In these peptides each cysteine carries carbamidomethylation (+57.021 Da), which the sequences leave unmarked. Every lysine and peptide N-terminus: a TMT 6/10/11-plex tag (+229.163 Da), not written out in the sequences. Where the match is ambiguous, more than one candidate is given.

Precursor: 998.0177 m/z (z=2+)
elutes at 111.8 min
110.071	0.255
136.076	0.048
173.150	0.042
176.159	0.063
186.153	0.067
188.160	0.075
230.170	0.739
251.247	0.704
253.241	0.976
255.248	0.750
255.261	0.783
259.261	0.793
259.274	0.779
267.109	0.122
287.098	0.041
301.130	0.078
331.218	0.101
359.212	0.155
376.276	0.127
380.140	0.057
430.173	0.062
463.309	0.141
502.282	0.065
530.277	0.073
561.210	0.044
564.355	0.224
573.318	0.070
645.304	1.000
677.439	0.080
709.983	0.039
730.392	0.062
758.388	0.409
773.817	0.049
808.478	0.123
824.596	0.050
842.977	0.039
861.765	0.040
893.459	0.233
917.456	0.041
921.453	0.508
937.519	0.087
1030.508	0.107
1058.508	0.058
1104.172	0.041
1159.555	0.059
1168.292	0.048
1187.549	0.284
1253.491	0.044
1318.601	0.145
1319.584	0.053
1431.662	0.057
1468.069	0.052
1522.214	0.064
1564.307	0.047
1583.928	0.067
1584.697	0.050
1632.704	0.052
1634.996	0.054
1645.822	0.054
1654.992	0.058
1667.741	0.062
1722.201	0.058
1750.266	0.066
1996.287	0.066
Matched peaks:
645.304	b4
230.170	intact tag
921.453	b6
758.388	b5
1187.549	b8
110.071	immonium H
893.459	a6
564.355	y3
359.212	b1
1318.601	b9
463.309	y2
376.276	y1
808.478	y5
1030.508	a7
331.218	a1
937.519	y6
677.439	y4
530.277	b3
502.282	a3
430.173	int. YHE
730.392	a5
1159.555	a8
1058.508	b7
1431.662	b10
136.076	immonium Y
561.210	int. YHEM
287.098	int. GND
Best hit: EGNDLYHEMITSK (very strong)
Modifications: only the fixed ones
Molecular formula: C81[13C]8H141N19[15N]2O28S
Theoretical neutral mass: 1994.0185 Da
Precursor error: +1.2 ppm
Backbone bonds with an ion: 11 of 12
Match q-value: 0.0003
Protein match: ATP synthase subunit beta (MGAL_10B034457, A0A8B6H7T7)
Measured neutral mass: 1994.021 Da

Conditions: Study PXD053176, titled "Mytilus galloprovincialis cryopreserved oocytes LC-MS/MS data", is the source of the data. Organism: Mytilus galloprovincialis. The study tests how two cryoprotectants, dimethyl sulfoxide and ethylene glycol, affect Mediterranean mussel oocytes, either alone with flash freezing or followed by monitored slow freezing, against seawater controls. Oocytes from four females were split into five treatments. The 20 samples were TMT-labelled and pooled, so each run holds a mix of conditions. Protein extraction, acetone precipitation, TCEP reduction, iodoacetamide alkylation, trypsin digestion, TMT10plex labelling, multiplexing and pre-fractionation into 8 fractions; LC-ESI-MS/MS on an LTQ Orbitrap Elite. Protease: trypsin. Which instrument? LTQ Orbitrap Elite.